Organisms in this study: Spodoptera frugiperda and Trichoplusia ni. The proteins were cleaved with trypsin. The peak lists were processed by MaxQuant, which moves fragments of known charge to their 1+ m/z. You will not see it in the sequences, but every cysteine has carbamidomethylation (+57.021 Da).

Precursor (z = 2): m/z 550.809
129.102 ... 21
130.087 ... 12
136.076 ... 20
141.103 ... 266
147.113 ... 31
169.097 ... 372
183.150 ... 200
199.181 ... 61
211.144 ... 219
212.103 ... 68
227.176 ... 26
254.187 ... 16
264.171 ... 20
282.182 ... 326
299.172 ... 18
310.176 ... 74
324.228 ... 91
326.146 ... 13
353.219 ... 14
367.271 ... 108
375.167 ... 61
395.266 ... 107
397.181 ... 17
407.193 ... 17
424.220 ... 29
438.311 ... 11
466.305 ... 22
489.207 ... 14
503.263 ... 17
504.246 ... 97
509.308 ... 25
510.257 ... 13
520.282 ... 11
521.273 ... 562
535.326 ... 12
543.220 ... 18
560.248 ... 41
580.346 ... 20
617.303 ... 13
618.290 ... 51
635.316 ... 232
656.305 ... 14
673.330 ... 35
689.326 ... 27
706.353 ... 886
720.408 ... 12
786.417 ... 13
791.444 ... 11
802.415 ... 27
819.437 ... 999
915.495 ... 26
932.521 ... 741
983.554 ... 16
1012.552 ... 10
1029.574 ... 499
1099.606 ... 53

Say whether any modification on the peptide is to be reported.
No modifications to list.

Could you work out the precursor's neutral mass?
Multiplying (m/z − 1.00728) by 2 gives a neutral mass of 1099.603 Da.

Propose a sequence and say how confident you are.
APLIANPNYK - very high, 99%

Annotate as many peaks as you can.
147.113,y1 +K
310.176,y2 +Y
424.220,y3 +N
521.273,y4 +P
635.316,y5 +N
706.353,y6 +A
819.437,y7 +I
932.521,y8 +L
1029.574,y9 +P
169.097,b2 +AP
282.182,b3 +L
395.266,b4 +I
466.305,b5 +A
580.346,b6 +N
791.444,b8 +PN
129.102,y1-H2O
130.087,y1-NH3
407.193,y3-NH3
503.263,y4-H2O
504.246,y4-NH3
618.290,y5-NH3
689.326,y6-NH3
802.415,y7-NH3
915.495,y8-NH3
1012.552,y9-NH3
264.171,b3-H2O
141.103,a2
254.187,a3
367.271,a4
438.311,a5
183.150,internal-PL-CO
199.181,internal-LI-CO
211.144,internal-PL
212.103,internal-NP
227.176,internal-LI
299.172,internal-IAN
324.228,internal-PLI
326.146,internal-NPN
375.167,internal-PNY
397.181,internal-ANPN
489.207,internal-NPNY
509.308,internal-PLIAN
136.076,imm(Y)

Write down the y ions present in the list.
y1, y2, y3, y4, y5, y6, y7, y8 and y9.